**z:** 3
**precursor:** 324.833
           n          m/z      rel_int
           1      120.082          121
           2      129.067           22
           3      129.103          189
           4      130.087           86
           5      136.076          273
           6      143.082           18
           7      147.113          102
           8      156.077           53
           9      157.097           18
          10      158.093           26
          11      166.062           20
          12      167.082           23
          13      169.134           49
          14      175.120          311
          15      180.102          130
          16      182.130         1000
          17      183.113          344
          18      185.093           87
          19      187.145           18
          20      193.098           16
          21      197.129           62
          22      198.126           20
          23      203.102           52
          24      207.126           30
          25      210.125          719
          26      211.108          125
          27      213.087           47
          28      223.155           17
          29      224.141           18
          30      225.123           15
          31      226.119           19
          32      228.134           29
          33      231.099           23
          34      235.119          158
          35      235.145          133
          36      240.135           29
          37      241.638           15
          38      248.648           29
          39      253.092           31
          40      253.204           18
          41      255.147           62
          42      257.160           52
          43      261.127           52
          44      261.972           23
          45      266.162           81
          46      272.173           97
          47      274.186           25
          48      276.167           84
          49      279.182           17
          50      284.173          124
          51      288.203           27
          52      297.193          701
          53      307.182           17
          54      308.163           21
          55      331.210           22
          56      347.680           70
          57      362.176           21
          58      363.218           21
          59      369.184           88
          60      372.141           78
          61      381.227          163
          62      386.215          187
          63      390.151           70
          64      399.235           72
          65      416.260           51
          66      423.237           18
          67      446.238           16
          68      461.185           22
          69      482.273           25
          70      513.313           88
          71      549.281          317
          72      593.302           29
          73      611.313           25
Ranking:
#1 LM(ox)TETPHK (good)
Modified residues: oxidation on M2
Molecular formula: C41H69N11O14S
Calculated mass: 971.4746 Da
Intensity explained: 14%
Cleavages seen: 6 of 7
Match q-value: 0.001
Precursor neutral mass: 971.477 Da
Residues whose order the peaks leave open: L1-M2
What each peak is:
y1: 147.113
y2: 284.173
y3: 381.227
y4: 482.273
y4++: 241.638
y5: 611.313
b2: 261.127
b3: 362.176
y1-H2O: 129.103
y1-NH3: 130.087
y2-H2O: 266.162
y5-H2O: 593.302
y6-H2O++: 347.680
b2-CH4SO: 197.129

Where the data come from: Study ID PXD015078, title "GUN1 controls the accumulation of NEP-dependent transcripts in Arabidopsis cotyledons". The sample was taken from Arabidopsis thaliana. Conditions of this sample: strain: Col-0; genotype: wild type; material: seedlings (cotyledons); treatment: lincomycin; time: 6 days after sowing; extract: soluble protein fraction. The proteins were cleaved with trypsin. Instrument used: Q Exactive.